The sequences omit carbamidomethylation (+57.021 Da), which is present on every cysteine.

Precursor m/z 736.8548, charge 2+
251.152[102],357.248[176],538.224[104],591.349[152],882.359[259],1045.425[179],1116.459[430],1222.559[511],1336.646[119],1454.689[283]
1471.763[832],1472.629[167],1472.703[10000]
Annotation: precursor (1472.703); y11 (1222.559); b10 (1116.459); b8 (882.359); b9 (1045.425); y3 (357.248); y5 (591.349); b5 (538.224); b2 (251.152)
Proposed peptide: HLGDDTQDYAPLK, 0.90
Chemical formula: C64H97N17O23; Calculated mass: 1471.6943 Da; Error: +0.5 ppm; Share of listed intensity explained: 89%; Measured neutral mass: 1471.695 Da; Order taken from the database: H1-L2, G3-D5, T6-D8, P11-K13

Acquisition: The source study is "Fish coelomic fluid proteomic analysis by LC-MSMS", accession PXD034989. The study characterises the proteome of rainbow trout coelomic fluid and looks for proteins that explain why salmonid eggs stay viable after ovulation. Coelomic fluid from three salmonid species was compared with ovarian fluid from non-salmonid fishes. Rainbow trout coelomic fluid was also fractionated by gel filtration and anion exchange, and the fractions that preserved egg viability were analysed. Proteins were digested with trypsin. Measurements were performed with timsTOF Pro as the instrument.